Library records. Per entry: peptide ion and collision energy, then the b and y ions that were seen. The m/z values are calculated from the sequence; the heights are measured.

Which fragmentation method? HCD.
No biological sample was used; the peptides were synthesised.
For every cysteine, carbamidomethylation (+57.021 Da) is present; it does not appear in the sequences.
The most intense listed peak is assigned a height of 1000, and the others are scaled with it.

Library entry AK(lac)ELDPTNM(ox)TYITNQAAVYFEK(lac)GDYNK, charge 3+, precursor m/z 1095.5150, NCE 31
147.1128 → 220 y1
261.1557 → 180 y2
272.1605 → 1000 b2
401.2031 → 683 b3
424.2191 → 241 y3
471.2324 → 90 b8^2
514.2871 → 243 b4
536.7509 → 70 y8^2
539.2460 → 108 y4
595.2739 → 10 b10^2
596.2675 → 464 y5
629.3141 → 607 b5
703.3353 → 13 y11^2
733.3476 → 102 b12^2
796.3835 → 367 y6
827.4146 → 62 b7
904.9222 → 57 b15^2
925.4261 → 316 y7
940.4407 → 265 b16^2
941.4575 → 165 b8
1072.4945 → 500 y8
1088.4928 → 129 b9
1172.5437 → 112 y19^2
1235.5579 → 928 y9
1328.6155 → 37 y22^2
1334.6263 → 340 y10
1352.6039 → 222 b11
1405.6635 → 495 y11
1442.6709 → 31 y24^2
1465.6879 → 148 b12
1476.7006 → 200 y12
1566.7356 → 58 b13
1604.7592 → 96 y13
1819.8497 → 76 y15

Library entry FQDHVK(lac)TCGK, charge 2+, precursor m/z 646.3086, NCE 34
147.1128 → 735 y1
204.1343 → 1000 y2
276.1343 → 668 b2
528.2201 → 679 b4
627.2885 → 537 b5

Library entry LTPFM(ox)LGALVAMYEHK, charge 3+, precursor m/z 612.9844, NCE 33
147.1128 → 54 y1
215.1390 → 273 b2
284.1717 → 387 y2
288.6425 → 12 y4^2
354.1627 → 68 y5^2
389.6812 → 156 y6^2
413.2143 → 115 y3
439.2155 → 62 y7^2
459.2602 → 9 b4
495.7575 → 15 y8^2
559.7868 → 13 y10^2
576.2776 → 377 y4
616.3288 → 25 y11^2
689.8465 → 42 y12^2
707.3181 → 460 y5
763.3807 → 43 y13^2
776.4011 → 9 b7
778.3552 → 1000 y6
811.9071 → 106 y14^2
847.4382 → 67 b8
862.4310 → 13 y15^2
877.4236 → 415 y7
990.5077 → 168 y8
1061.5448 → 90 y9
1118.5663 → 344 y10
1231.6504 → 214 y11
1378.6858 → 63 y12

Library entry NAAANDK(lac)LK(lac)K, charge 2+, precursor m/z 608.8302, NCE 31
147.1128 → 419 y1
186.0873 → 1000 b2
257.1244 → 511 b3
347.2289 → 412 y2
379.1774 → 46 b7^2
388.2316 → 3 y5^2
435.7194 → 15 b8^2
442.2045 → 4 b5
445.2531 → 57 y6^2
460.3130 → 215 y3
480.7717 → 49 y7^2
660.4291 → 135 y4
775.4560 → 178 y5
870.4316 → 35 b8
889.4989 → 428 y6
960.5360 → 543 y7
1031.5731 → 583 y8
1070.5476 → 4 b9
1102.6102 → 24 y9

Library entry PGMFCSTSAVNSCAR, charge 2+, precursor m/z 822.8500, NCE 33
155.0815 → 633 b2
175.1190 → 326 y1
246.1561 → 21 y2
286.1220 → 599 b3
406.1867 → 48 y3
433.1904 → 148 b4
493.2188 → 114 y4
593.2211 → 89 b5
607.2617 → 299 y5
706.3301 → 232 y6
777.3672 → 275 y7
864.3992 → 505 y8
965.4469 → 445 y9
1038.4384 → 29 b10
1052.4789 → 958 y10
1212.5095 → 1000 y11
1359.5780 → 553 y12
1490.6185 → 80 y13
1547.6399 → 223 y14